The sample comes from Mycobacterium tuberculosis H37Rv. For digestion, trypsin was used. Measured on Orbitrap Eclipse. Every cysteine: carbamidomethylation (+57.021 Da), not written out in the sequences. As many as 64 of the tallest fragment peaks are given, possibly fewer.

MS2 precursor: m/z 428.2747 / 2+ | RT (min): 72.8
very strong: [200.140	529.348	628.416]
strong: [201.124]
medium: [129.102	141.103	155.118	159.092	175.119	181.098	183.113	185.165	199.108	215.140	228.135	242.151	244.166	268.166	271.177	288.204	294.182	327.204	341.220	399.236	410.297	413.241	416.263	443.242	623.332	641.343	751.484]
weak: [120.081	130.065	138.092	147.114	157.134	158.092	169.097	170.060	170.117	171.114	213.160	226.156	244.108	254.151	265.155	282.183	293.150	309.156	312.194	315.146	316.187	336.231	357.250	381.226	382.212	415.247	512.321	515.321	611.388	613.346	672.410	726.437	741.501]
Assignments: {"y1": 175.119, "y2": 288.204, "y3": 416.263, "y4": 529.348, "y5": 628.416, "y6": 741.501, "b2": 228.135, "b3": 327.204, "y1-NH3": 158.092, "y2-NH3": 271.177, "y3-NH3": 399.236, "y4-NH3": 512.321, "y5-NH3": 611.388, "a2": 200.140, "int(LV-CO)": 185.165, "int(LV)": 213.160, "int(LQ)": 242.151, "int(VLQ)": 341.220}
Candidates, best first: {"NLVLQIR": 0.99}
Modifications: none
Chemical formula: C38H70N12O10
Bonds covered: 6 of 6
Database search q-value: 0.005
Species: Mycobacterium tuberculosis
Observed mass: 854.535 Da
Order taken from the database: none